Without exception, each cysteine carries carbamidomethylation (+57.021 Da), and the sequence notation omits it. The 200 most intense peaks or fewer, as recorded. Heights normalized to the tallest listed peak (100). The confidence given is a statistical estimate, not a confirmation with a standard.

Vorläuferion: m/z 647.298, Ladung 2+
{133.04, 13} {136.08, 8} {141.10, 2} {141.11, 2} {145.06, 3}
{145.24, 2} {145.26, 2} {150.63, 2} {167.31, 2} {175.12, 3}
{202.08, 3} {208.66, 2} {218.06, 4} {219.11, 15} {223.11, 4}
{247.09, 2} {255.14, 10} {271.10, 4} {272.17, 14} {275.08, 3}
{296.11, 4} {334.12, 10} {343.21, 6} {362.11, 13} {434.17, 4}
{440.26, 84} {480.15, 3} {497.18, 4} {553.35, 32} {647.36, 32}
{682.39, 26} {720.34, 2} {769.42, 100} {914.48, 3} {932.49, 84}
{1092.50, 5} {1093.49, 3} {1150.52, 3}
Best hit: SGGCYSELPAPR
Conf.: near certain
Modified residues: only the fixed ones | Formula: C54H84N16O19S | Bond coverage: 10 of 11 | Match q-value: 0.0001 | From protein: BMP and activin membrane-bound inhibitor homolog isoform X1 (LOC113499106, A0A7E5W3S5) | Observed mass: 1292.581 Da | Residues the ladder does not order: S1-G2
Peak annotations: y1 at 175.12, y2 at 272.17, y3 at 343.21, y4 at 440.26, y5 at 553.35, y6 at 682.39, y7 at 769.42, y8 at 932.49, y9 at 1092.50, b2 at 145.06, b3 at 202.08, b4 at 362.11, y2-NH3 at 255.14, y8-H2O at 914.48, a4 at 334.12, internal GC at 218.06, internal GGC at 275.08, imm. C(cam) at 133.04, imm. Y at 136.08

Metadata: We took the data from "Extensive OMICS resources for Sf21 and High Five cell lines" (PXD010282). Species listed for the study: Spodoptera frugiperda and Trichoplusia ni. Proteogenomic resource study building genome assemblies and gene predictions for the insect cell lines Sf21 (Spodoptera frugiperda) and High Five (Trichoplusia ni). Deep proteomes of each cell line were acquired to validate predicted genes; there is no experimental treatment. Proteolysis was carried out with trypsin. Processing: isotope clusters collapsed and converted to charge 1; other peaks left as measured.